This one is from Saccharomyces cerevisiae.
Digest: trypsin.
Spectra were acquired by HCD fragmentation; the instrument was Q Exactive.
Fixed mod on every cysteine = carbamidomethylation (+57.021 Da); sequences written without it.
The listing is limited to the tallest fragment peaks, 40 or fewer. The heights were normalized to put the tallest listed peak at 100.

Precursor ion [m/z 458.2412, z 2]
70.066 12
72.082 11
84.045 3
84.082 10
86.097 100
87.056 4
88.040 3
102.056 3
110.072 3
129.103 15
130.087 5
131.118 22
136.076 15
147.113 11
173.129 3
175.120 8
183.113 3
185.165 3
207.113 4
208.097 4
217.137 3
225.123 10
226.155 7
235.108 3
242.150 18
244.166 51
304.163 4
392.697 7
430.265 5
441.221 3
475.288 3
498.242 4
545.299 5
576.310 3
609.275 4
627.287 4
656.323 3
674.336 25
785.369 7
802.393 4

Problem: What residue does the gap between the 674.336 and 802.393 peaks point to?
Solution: The interval measures 128.057 and matches glutamine (Q), residue mass 128.059.

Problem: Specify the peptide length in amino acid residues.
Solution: Number of residues: 8.

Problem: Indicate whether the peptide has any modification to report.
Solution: No, nothing to report.

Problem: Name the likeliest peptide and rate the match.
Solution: LQEDSVPK
Chance of being right: 0.90

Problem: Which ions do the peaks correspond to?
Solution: 70.07 [P immonium], 72.08 [V immonium], 84.05 [E-H2O immonium], 84.08 [K-NH3 immonium], 86.10 [L/I immonium], 88.04 [D immonium], 102.06 [E immonium], 129.10 [y1-H2O], 130.09 [y1-NH3], 147.11 [y1], 225.12 [b2-NH3], 226.16 [y2-H2O], 242.15 [b2], 244.17 [y2], 392.70 [y7-H2O^2+], 430.27 [y4], 545.30 [y5], 656.32 [y6-H2O], 674.34 [y6], 785.37 [y7-NH3], 802.39 [y7]

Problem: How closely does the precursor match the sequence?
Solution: m/z calculated: 458.2427. Resulting error: -3.3 ppm.